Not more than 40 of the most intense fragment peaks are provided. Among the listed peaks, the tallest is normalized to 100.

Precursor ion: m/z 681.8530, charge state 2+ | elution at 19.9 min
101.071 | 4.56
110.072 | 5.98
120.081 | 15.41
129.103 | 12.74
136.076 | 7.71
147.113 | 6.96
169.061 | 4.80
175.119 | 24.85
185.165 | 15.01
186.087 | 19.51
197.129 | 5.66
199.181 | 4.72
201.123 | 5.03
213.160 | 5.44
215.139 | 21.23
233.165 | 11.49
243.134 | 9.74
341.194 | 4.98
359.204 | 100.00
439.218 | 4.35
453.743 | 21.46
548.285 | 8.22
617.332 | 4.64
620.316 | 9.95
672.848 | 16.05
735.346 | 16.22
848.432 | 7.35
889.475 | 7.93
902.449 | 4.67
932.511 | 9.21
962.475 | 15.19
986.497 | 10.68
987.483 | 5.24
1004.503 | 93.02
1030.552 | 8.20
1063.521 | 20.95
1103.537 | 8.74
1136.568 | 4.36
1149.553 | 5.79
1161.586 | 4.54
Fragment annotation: y1+ at 175.119, y3+ at 359.204, y7++ at 453.743, y10++ at 617.332, b2+ at 243.134, b7+ at 889.475, b8+ at 1004.503, y3-H2O+ at 341.194, y9-NH3+ at 1103.537, b4-H2O+ at 439.218, b8-H2O+ at 986.497, b8-NH3+ at 987.483, a2+ at 215.139, p-H2O++ at 672.848, int. LV-CO at 185.165, int. LV at 213.160, int. DYLR at 548.285, imm Y at 136.076
Proposed peptide: ELVDYLRDPSR 0.99
Chemical formula: C59H95N17O20 | Theoretical neutral mass: 1361.6939 Da | Matched intensity: 64% | Neutral mass: 1361.691 Da | Order not shown by the fragments: V3-D4, Y5-R7, P9-S10
Probable co-eluting peptide: ANITNLDAC(+57.02)ITR/2 at m/z 681.34, with b2+ at 186.087, y5+ at 620.316, y6+ at 735.346, y7+ at 848.432, y8+ at 962.475, y9+ at 1063.521

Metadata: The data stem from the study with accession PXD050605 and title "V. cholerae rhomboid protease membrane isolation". Source species: Vibrio cholerae O1 biovar El Tor str. N16961. Sample conditions: strain: N16961; material: membrane fraction; fraction: gel band 10. Proteins were subjected to digestion with trypsin. Data acquired on Orbitrap Fusion Lumos.